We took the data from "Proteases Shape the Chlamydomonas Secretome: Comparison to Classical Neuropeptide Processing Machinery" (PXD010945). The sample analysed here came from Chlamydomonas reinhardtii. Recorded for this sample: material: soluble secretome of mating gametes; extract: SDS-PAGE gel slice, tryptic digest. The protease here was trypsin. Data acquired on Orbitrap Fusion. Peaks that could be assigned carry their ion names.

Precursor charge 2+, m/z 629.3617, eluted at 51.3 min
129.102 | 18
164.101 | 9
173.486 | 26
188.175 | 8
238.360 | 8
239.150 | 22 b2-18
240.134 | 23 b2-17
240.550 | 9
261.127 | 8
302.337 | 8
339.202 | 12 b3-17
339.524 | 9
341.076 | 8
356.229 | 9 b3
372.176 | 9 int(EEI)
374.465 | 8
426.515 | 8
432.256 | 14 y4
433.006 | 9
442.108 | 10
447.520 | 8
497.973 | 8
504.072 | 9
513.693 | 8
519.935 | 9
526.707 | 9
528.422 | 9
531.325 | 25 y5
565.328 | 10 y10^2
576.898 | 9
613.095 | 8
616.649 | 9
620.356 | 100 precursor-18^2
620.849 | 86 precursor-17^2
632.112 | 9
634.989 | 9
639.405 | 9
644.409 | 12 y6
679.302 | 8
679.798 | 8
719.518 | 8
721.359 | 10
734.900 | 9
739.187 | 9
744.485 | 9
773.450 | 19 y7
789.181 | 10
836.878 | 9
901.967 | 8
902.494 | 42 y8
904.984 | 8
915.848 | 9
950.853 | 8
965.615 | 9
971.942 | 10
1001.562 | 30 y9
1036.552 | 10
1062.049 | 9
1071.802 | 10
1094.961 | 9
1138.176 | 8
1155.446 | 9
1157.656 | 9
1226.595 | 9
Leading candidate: QKVEEIVSVAR
Confidence: 0.99
Alternatives: none in contention
Modified residues: none; Monoisotopic mass: 1256.7089 Da; Mass error: -0.0 ppm; Share of listed intensity explained: 47%; Cleavages seen: 7 of 10; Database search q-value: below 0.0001; Precursor neutral mass: 1256.709 Da; Order not fixed by the main ion series: S8-R11